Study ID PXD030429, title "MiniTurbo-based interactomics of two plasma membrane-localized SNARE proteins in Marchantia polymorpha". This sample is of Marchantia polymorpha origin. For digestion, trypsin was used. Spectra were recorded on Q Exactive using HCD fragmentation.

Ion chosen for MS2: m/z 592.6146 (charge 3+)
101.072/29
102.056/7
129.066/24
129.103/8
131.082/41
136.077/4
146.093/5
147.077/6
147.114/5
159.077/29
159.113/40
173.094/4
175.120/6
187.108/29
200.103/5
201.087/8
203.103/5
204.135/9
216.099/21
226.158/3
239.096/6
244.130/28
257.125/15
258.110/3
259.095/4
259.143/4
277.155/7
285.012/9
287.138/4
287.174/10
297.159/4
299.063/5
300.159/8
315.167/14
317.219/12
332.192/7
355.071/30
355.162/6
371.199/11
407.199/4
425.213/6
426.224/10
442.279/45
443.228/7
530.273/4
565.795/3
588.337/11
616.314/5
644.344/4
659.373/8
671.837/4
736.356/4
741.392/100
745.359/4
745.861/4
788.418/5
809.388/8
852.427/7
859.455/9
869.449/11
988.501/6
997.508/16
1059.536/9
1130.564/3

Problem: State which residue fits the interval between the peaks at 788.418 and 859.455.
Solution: A gap of 71.037 fits alanine (A), residue mass 71.037.

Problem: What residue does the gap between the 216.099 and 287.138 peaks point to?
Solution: Observed difference: 71.039. Matching residue: alanine (A). Residue mass: 71.037.

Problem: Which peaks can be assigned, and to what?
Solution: 147.114: y1, 588.337: y5, 659.373: y6, 788.418: y7, 859.455: y8, 988.501: y9, 1059.536: y10, 530.273: y10²⁺, 1130.564: y11, 565.795: y11²⁺, 616.314: y12²⁺, 745.359: y14²⁺, 809.388: y16²⁺, 159.077: b2, 216.099: b3, 287.138: b4, 129.103: y1-H2O, 173.094: y3-H2O²⁺, 671.837: y13-H2O²⁺, 736.356: y14-H2O²⁺, 131.082: a2, 259.143: a4, 200.103: internal AGA, 244.130: internal TAA, 258.110: internal GAE, 102.056: imm E, 745.861: y14²⁺+i

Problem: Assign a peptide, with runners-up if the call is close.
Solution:
1. SAGAEETAAEAEAPKSEK (0.99)

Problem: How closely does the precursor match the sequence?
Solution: theoretical_mz=592.6146; error=-0.1 ppm.

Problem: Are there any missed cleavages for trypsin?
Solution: 1, namely after K15.

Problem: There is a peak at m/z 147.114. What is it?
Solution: Ion: y1. m/z: 147.114. Corresponds to the last residue (K), charge 1+.

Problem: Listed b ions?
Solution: b2, b3 and b4.